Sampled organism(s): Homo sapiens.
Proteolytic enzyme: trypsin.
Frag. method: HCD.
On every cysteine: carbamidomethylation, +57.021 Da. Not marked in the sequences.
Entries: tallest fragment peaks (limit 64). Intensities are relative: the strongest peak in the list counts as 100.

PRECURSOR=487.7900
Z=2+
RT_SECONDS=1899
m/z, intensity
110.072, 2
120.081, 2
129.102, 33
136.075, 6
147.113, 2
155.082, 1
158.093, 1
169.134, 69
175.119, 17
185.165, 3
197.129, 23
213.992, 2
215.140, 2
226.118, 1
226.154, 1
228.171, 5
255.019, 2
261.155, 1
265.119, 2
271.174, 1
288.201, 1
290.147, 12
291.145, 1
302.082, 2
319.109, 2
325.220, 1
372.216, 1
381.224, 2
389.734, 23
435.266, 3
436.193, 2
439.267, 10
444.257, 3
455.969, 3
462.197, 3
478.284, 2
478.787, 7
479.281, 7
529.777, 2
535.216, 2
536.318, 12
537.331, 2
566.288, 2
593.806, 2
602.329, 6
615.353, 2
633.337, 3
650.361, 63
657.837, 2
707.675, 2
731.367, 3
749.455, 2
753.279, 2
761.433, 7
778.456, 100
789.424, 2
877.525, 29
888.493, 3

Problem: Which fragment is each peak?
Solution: {"175.119": "y1", "288.201": "y2", "435.266": "y3", "536.318": "y4", "650.361": "y5", "778.456": "y6", "389.734": "y6²⁺", "877.525": "y7", "197.129": "b2", "325.220": "b3", "439.267": "b4", "158.093": "y1-NH3", "271.174": "y2-NH3", "633.337": "y5-NH3", "761.433": "y6-NH3", "169.134": "a2", "478.787": "parent-H2O²⁺", "479.281": "parent-NH3²⁺", "228.171": "internal VK", "120.081": "immonium F"}

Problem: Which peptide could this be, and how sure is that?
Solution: PVKNTFLR
Assignment confidence: highly likely

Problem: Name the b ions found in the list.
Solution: b2, b3 and b4.

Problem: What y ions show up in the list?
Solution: y1, y2, y3, y4, y5, y6 and y7.